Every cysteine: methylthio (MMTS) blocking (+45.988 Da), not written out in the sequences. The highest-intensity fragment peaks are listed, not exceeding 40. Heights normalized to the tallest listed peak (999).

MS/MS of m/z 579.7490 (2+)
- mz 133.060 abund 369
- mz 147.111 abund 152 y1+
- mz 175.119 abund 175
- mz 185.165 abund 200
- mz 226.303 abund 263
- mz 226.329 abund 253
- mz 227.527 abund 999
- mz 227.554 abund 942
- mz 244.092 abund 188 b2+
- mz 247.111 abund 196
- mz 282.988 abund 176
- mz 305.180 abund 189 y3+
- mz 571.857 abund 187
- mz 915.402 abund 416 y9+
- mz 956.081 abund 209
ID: DQGSGFCITGK (high)
Theoretical neutral mass: 1157.4845 Da
Explained intensity: 19%
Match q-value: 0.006
Source protein: HBS1-like protein (HBS1L, Q9Y450)
Residues: 498-508
Species: Homo sapiens

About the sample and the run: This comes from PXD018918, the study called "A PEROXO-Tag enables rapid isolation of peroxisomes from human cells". The sample originates from Homo sapiens. Experimental condition: strain: HEK293T; material: whole-cell lysate; extract: none (whole-cell digest); pool: Control-PEROXO and HA-PEROXO cells combined, high pH fractionated. Digestion protease: trypsin. Source instrument: Q Exactive HF-X.